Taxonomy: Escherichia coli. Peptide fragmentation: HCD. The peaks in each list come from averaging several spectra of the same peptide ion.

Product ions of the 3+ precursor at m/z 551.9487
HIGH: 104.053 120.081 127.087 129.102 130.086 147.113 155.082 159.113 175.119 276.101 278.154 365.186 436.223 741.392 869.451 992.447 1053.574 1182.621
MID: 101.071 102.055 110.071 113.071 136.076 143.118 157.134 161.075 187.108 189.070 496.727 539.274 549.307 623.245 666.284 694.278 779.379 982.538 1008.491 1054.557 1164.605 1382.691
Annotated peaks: 101.071 = Q immonium | 104.053 = M immonium | 127.087 = a2 | 129.102 = y1-H2O | 130.086 = y1-NH3 | 147.113 = y1 | 155.082 = b2 | 159.113 = internal SV-CO | 161.075 = internal GM-CO | 187.108 = internal SV | 189.070 = internal GM | 276.101 = internal GMS | 278.154 = y2 | 365.186 = y3 | 436.223 = y4 | 549.307 = y5 | 623.245 = b6 | 666.284 = a7 | 694.278 = b7 | 992.447 = b10 | 1164.605 = y11-H2O | 1182.621 = y11
Likeliest peptide: PGMSVEAIQGIIASMK and a sodium ion in place of a proton (+21.982 Da), position not fixed by the fragments
P(correct): 99%